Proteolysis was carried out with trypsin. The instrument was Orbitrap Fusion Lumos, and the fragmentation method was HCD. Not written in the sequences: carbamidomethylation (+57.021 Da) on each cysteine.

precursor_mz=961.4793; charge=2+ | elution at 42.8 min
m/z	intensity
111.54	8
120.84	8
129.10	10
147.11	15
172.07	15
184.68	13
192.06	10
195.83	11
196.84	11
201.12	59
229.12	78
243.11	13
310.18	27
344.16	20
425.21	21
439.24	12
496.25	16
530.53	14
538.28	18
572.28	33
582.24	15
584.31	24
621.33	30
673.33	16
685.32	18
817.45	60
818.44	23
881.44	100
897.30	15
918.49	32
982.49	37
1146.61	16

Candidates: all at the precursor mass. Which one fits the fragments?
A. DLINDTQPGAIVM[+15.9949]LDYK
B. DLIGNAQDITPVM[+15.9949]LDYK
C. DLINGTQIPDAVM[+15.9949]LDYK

B

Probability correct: 99%
Labelled peaks: y7 881.44 | b2 229.12 | y7-CH4SO 817.45 | a2 201.12 | y8 982.49 | int. PVM[+15.9949]LD 572.28 | y8-CH4SO 918.49 | y5-CH4SO 621.33 | y2 310.18 | b6 584.31 | y3 425.21 | int. PVM[+15.9949] 344.16 | y4 538.28 | y5 685.32 | y10-CH4SO 1146.61 | b5-NH3 496.25 | y1 147.11 | int. GN 172.07 | int. GNA 243.11 | y1-H2O 129.10